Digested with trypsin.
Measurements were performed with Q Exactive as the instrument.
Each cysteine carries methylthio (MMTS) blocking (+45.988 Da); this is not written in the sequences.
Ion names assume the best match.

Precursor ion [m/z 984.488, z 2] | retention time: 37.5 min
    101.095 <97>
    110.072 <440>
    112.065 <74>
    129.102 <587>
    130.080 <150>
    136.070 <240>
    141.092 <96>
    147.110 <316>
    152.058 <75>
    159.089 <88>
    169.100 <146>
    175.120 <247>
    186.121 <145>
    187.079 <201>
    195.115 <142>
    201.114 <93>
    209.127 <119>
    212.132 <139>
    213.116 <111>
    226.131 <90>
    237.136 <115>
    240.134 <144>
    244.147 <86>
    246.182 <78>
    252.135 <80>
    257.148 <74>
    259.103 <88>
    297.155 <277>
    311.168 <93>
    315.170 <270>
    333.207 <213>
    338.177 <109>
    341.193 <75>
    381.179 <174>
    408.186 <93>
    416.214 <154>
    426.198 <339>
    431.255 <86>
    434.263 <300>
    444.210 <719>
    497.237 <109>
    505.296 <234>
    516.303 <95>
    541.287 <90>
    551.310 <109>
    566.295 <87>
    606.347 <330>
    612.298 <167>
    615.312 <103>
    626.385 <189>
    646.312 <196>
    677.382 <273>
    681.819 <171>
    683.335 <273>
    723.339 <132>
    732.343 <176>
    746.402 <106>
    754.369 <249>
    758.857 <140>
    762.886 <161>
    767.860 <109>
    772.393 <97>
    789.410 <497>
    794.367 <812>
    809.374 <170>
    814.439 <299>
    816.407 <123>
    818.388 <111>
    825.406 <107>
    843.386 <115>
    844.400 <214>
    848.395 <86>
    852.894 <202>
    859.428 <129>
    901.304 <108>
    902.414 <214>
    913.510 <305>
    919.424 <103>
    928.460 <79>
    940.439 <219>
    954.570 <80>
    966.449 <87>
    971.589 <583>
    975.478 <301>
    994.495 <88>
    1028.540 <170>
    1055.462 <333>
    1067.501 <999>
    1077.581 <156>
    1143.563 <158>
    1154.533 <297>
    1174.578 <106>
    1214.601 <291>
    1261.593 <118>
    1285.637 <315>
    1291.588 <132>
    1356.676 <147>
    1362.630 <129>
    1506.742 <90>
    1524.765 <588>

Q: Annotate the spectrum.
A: immonium H (110.07) | y1-H2O (129.10) | y1 (147.11) | b2-NH3 (169.10) | b2 (186.12) | int. VH (237.14) | int. PAA (240.13) | y2 (246.18) | b3-H2O (297.16) | b3 (315.17) | a4 (416.21) | b4-H2O (426.20) | y4 (434.26) | b4 (444.21) | int. PAAAAD (497.24) | y5 (505.30) | y6 (606.35) | b6 (612.30) | y7 (677.38) | b14++ (681.82) | b7 (683.34) | b15-H2O++ (723.34) | b15++ (732.34) | b8 (754.37) | b16-H2O++ (758.86) | y16++ (762.89) | b16++ (767.86) | b17-H2O++ (809.37) | y8 (814.44) | b17++ (818.39) | b9 (825.41) | b18-H2O++ (852.89) | y9 (913.51) | b10 (940.44) | precursor-H2O++ (975.48) | y10 (1028.54) | b11 (1055.46) | y11 (1143.56) | b12 (1154.53) | y12 (1214.60) | y13 (1285.64) | b13 (1291.59) | y14 (1356.68) | b14 (1362.63) | y16-H2O (1506.74) | y16 (1524.77)

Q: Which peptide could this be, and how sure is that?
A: KGEEPAAAADDVHATATSVK
Assignment confidence: 0.99